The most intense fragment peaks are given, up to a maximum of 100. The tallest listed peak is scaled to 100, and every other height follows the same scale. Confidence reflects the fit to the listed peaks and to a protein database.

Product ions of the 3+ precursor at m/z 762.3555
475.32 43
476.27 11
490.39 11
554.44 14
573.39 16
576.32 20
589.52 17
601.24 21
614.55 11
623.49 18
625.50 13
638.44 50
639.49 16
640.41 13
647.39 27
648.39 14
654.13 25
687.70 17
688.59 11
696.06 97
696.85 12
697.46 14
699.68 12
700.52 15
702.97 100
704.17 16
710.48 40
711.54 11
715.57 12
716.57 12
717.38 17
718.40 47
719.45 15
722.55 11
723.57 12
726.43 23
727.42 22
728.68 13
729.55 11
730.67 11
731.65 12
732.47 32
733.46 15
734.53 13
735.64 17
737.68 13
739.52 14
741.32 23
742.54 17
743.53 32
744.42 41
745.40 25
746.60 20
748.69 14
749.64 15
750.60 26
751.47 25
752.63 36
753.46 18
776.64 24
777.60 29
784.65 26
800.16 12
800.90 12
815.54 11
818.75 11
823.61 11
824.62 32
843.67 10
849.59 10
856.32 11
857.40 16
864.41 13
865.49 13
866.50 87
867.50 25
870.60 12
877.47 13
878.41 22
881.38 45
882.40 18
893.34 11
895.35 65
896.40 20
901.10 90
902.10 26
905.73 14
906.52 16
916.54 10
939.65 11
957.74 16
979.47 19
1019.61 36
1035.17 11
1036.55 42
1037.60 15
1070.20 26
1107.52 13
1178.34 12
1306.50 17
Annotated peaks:
475.32 y4
638.44 y5 +Y
751.47 y6 +I
866.50 y7 +D
1036.55 y9 +GI
554.44 y10++ +A
647.39 y12++ +GE
696.06 y13++ +P
777.60 y14++ +Y
601.24 b5
732.47 b6 +M
895.35 b7 +Y
625.50 b11++
1306.50 b12 +G
710.48 b13++ +I
824.62 b15++ +DI
1019.61 b18++ +YNL
1070.20 b19++ +T
476.27 y4 M+1
639.49 y5 M+1
867.50 y7 M+1
896.40 b7 M+1
1037.60 y9 M+1
What it could be:
1. VNEDE(me)MYPGEAGIDIYNLTK: 0.40
2. VNE(me)DEMYPGEAGIDIYNLTK: 0.35
3. VNED(me)EMYPGEAGIDIYNLTK: 0.10
4. another sequence or form: 0.15
Precursor neutral mass: 2284.045 Da

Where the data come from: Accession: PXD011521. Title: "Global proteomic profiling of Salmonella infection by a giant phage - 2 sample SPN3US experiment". Proteins were proteolysed with trypsin. The data come from LTQ Orbitrap Velos. The fragment scans are low resolution (about ±0.5 m/z).